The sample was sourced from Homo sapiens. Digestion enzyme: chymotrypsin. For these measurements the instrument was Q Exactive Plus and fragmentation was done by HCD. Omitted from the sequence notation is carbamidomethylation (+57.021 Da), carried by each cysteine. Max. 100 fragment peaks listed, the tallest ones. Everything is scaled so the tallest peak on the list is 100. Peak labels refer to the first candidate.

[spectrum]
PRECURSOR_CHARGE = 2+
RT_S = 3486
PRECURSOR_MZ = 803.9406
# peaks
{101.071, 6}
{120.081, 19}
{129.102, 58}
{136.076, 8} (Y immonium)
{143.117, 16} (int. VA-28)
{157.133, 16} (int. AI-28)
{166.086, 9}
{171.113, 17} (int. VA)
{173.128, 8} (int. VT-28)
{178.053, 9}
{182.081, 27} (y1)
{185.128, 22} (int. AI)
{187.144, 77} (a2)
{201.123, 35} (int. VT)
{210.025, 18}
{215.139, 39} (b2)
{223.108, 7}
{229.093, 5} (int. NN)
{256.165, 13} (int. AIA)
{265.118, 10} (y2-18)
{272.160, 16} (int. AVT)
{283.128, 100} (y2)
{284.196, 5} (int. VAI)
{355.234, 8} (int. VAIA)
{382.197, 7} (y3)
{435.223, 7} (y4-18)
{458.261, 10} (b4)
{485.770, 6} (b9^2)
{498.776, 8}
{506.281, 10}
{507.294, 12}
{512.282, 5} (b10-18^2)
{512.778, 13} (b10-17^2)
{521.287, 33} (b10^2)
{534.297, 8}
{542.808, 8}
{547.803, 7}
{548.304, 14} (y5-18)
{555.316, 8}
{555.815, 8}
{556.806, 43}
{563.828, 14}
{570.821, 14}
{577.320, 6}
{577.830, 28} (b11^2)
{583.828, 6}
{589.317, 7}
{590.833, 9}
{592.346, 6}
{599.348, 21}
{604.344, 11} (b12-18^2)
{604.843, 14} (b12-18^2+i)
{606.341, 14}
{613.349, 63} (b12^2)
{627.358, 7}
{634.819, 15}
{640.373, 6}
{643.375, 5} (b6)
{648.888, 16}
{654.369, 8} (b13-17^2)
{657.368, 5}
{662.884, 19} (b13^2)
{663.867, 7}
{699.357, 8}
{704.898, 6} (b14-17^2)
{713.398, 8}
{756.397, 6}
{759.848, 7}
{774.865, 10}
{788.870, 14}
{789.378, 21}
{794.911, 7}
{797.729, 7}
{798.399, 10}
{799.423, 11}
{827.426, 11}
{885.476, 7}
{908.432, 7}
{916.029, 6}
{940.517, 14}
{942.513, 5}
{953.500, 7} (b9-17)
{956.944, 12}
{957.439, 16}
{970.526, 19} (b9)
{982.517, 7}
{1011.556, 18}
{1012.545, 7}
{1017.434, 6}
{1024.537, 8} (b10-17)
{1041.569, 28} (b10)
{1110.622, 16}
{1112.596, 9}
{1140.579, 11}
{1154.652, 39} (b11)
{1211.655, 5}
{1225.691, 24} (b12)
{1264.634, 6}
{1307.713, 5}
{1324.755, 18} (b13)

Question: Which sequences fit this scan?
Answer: TLKDGKNNVAIAVTY (prob. 0.99)

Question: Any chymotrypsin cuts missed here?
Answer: Count: 1. Location: after L2.

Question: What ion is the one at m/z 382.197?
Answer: That's y3 at m/z 382.197, in other words the last 3 residues (VTY), charge 1+.

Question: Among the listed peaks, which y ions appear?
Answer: y1, y2 and y3.

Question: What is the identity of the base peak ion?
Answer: Identity of m/z 283.128: y2 - the last 2 residues (TY), charge 1+.